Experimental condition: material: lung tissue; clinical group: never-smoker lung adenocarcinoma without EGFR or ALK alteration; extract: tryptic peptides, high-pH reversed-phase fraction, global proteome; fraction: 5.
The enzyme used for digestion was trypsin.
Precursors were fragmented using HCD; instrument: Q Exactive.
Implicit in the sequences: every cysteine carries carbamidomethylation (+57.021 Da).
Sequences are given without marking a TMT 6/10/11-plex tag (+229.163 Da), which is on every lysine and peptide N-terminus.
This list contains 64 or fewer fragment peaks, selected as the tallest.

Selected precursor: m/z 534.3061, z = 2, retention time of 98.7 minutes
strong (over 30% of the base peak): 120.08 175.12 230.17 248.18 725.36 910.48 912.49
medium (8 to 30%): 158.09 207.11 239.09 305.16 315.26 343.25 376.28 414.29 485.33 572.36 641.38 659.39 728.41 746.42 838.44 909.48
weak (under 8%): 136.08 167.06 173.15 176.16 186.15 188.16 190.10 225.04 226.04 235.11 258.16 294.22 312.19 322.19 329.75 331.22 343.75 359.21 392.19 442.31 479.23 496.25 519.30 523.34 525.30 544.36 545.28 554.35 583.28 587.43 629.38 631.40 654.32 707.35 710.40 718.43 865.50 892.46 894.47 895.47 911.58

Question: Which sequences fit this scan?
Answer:
- IAASSSFR: very strong, 99%

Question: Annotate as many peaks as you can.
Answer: 120.08 is F immonium; 158.09 is y1-NH3; 175.12 is y1; 207.11 is internal SF-CO; 230.17 is cleaved tag; 235.11 is internal SF; 305.16 is y2-NH3; 315.26 is a1; 322.19 is y2; 343.25 is b1; 392.19 is y3-NH3; 414.29 is b2; 479.23 is y4-NH3; 485.33 is b3; 496.25 is y4; 525.30 is prec-H2O++; 544.36 is a4; 554.35 is b4-H2O; 572.36 is b4; 583.28 is y5; 631.40 is a5; 641.38 is b5-H2O; 654.32 is y6; 659.39 is b5; 707.35 is y7-H2O; 718.43 is a6; 725.36 is y7; 728.41 is b6-H2O; 746.42 is b6

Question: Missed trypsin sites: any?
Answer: No missed cleavages.

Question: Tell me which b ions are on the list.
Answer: b1, b2, b3, b4, b5 and b6.

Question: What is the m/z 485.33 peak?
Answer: The annotation at m/z 485.33 is b3, which stands for the first 3 residues (IAA), charge 1+.